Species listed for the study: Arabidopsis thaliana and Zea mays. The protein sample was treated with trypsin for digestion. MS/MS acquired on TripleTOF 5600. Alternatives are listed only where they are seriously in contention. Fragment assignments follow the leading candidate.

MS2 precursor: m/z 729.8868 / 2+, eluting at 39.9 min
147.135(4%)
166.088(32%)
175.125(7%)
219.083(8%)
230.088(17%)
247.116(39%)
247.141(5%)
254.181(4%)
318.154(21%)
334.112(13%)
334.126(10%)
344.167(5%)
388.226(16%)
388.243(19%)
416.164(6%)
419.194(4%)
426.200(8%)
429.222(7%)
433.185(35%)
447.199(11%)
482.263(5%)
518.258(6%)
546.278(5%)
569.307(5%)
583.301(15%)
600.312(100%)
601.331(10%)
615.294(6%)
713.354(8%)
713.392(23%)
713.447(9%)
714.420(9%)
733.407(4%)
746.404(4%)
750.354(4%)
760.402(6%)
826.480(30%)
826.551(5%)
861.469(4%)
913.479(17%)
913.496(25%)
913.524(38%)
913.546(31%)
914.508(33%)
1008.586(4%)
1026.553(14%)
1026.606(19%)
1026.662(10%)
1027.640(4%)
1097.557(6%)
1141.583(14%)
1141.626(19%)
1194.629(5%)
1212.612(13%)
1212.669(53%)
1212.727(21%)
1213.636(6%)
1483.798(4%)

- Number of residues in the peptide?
  It has 13 residues.

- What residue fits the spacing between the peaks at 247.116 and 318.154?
  The distance between the peaks is 71.038, which fits the residue mass of alanine (A), 71.037.

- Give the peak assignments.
  175.13 -> y1 | 388.23 -> y3 | 600.31 -> y5 | 713.39 -> y6 | 826.48 -> y7 | 913.52 -> y8 | 1026.61 -> y9 | 1141.63 -> y10 | 1212.67 -> y11 | 247.12 -> b2 | 318.15 -> b3 | 433.19 -> b4 | 546.28 -> b5 | 746.40 -> b7 | 583.30 -> y5-NH3 | 1008.59 -> y9-H2O | 1194.63 -> y11-H2O | 482.26 -> b5-CH4SO | 569.31 -> b6-CH4SO | 615.29 -> b6-H2O | 219.08 -> int. M(ox)A | 334.11 -> int. M(ox)AD | 426.20 -> int. PDNV | 447.20 -> int. M(ox)ADI

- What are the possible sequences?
  - VM(ox)ADISLLPDNVR (almost certain)

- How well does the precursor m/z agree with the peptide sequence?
  +2.9 ppm, based on a calculated m/z of 729.8847.

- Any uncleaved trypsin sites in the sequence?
  Zero.

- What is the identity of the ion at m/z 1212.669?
  The signal at m/z 1212.669 corresponds to y11, namely the last 11 residues (ADISLLPDNVR), charge 1+.